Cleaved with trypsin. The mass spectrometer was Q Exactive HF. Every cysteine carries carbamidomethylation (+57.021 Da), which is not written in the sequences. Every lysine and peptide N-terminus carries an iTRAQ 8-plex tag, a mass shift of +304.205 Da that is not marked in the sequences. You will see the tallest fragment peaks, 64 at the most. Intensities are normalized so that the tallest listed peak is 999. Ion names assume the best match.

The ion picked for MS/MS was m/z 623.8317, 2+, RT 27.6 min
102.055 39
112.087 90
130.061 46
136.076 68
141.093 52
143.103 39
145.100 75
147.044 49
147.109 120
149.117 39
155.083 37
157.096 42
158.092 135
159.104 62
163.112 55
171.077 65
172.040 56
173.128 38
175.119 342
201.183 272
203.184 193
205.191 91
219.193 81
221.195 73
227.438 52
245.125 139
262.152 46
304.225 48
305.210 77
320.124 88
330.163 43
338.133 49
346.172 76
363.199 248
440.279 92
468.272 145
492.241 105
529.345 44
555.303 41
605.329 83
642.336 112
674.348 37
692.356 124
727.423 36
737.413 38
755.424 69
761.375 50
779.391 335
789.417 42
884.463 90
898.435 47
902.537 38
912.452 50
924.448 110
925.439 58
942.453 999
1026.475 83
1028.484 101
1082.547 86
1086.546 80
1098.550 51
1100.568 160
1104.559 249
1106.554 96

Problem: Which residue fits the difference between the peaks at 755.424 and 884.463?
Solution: A difference of 129.039 is observed; it matches glutamate (E), residue mass 129.043.

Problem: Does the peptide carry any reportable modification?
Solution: No, nothing to report.

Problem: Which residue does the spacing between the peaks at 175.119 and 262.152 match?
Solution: Spacing 87.033 -> serine (S), residue mass 87.032.

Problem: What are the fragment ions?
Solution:
| m/z | ion |
|---|---|
| 175.119 | y1 |
| 262.152 | y2 |
| 363.199 | y3 |
| 492.241 | y4 |
| 605.329 | y5 |
| 692.356 | y6 |
| 779.391 | y7 |
| 468.272 | b1 |
| 555.303 | b2 |
| 642.336 | b3 |
| 755.424 | b4 |
| 884.463 | b5 |
| 158.092 | y1-NH3 |
| 245.125 | y2-NH3 |
| 346.172 | y3-NH3 |
| 674.348 | y6-H2O |
| 761.375 | y7-H2O |
| 737.413 | b4-H2O |
| 440.279 | a1 |
| 102.055 | immonium E |
| 112.087 | immonium R-NH3 |
| 136.076 | immonium Y |
| 305.210 | intact tag |

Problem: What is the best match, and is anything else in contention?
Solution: YSSLETSR
Probability correct: 99%